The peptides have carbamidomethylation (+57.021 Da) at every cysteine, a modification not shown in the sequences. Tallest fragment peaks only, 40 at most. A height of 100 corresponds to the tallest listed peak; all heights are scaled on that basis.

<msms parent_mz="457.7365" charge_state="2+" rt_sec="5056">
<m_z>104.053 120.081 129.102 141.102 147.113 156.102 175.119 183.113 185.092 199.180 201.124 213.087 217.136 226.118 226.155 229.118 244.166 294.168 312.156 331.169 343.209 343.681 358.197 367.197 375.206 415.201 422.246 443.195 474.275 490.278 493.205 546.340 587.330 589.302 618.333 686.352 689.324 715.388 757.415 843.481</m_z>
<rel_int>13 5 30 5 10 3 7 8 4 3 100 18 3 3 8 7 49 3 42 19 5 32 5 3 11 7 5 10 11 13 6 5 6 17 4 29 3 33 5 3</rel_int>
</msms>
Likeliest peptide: DLPDVMPK
Probability correct: 0.99
Next best: none found
Modifications: none
Molecular formula: C40H67N9O13S
Monoisotopic mass: 913.4579 Da
Bonds covered: 6 of 7
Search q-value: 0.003
Neutral mass: 913.458 Da
Order not fixed by the main ion series: D1-L2
Fragment matches:
y1	147.113
y2	244.166
y3	375.206
y4	474.275
y5	589.302
y6	686.352
y6^2+	343.681
b2	229.118
y1-H2O	129.102
y2-H2O	226.155
a2	201.124
int(PD-CO)	185.092
int(PD)	213.087
int(PDV)	312.156
int(PDVM)	443.195
Imm-M	104.053

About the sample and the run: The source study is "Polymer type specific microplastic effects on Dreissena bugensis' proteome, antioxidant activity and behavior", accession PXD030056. This one is from Dreissena rostriformis bugensis. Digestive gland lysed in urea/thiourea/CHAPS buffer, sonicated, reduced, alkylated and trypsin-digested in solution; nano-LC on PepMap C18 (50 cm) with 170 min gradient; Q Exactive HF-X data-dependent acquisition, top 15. Experimental condition: material: digestive gland. Peptides were generated by digestion with trypsin. Data were collected on Q Exactive HF-X.